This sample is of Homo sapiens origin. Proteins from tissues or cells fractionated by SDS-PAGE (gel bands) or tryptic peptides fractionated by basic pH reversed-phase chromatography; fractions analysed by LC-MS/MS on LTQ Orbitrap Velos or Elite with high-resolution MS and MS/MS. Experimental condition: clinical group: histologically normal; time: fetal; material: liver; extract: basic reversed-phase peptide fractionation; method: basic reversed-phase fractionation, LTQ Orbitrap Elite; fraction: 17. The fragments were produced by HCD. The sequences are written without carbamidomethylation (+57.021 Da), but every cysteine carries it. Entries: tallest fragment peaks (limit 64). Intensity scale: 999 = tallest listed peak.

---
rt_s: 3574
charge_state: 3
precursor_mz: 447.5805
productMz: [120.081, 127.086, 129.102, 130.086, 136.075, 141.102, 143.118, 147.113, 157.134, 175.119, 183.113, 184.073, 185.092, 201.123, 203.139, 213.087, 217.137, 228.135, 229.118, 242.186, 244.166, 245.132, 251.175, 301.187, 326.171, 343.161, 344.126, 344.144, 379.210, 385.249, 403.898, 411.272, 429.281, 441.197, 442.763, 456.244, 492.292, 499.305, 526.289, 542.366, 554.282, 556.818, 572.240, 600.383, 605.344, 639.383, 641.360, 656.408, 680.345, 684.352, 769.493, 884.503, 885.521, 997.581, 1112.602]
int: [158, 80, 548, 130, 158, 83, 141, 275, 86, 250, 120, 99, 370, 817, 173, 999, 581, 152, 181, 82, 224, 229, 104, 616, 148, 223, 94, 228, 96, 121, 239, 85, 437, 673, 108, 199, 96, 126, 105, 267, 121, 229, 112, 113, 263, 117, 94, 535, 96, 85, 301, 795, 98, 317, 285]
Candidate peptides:
1) MPDLDLNLKGPK | toss-up, 50%
2) MPDIDLNLKGPK | toss-up, 50%
Leucine and isoleucine cannot be told apart here.
Fragment annotation for the first candidate: 441.197: internal-PDLD, 301.187: y3, 129.102: y1-H2O, 656.408: y6, 429.281: y4, 769.493: y7, 147.113: y1, 542.366: y5, 605.344: y11(2+), 403.898: y11(3+), 556.818: y10(2+), 344.144: internal-DLD, 244.166: y2, 343.161: internal-DLN, 456.244: internal-LDLN, 326.171: internal-PDL, 130.086: y1-NH3, 499.305: y9(2+), 554.282: internal-PDLDL, 385.249: y7(2+), 639.383: y6-NH3, 572.240: b5, 442.763: y8(2+), 344.126: b3, 411.272: y4-H2O